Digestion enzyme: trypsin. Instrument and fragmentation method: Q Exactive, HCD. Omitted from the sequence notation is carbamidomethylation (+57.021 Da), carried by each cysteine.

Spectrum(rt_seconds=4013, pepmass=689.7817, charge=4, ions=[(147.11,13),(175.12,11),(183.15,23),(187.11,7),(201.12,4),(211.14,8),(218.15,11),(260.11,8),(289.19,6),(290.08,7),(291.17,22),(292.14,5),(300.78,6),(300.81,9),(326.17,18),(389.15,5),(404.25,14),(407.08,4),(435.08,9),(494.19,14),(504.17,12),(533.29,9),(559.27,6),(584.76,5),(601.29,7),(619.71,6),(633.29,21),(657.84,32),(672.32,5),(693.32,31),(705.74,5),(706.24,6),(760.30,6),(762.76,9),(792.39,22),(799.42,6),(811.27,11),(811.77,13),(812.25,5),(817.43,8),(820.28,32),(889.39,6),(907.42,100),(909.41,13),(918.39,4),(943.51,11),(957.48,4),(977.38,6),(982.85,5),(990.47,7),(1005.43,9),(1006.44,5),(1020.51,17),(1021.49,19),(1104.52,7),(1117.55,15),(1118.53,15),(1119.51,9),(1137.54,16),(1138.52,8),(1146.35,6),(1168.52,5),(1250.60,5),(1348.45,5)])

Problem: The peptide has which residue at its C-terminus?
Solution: Residue: lysine (K).

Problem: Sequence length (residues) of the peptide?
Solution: 25 amino acid residues.

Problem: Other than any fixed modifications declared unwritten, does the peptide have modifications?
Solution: No modification to report.

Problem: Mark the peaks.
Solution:
y1 +K	147.11
y3 +GS	291.17
y4 +I	404.25
y5 +E	533.29
y6 +C	693.32
y7 +V	792.39
y8 +D	907.42
y9 +I	1020.51
y10 +P	1117.55
y10++	559.27
b3 +PGH	292.14
b5 +SD	494.19
b7 +EH	760.30
b11++	619.71
b13++ +GD	705.74
b14++ +N	762.76
b15++ +D	820.28
b18++ +PID	982.85
y8-H2O	889.39
b15-H2O++	811.27
b15-NH3++	811.77
internal PI-CO	183.15
internal PI	211.14
internal VC	260.11
internal CE	290.08
internal DPI	326.17
internal VCE	389.15

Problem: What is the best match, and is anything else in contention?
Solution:
1. PGHSDEHTGCCGDNDPIDVCEIGSK (99%)

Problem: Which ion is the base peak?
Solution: At m/z 907.42 the ion is y8, which denotes the last 8 residues (DVCEIGSK), charge 1+.

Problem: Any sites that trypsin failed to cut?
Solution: Missed sites: 0.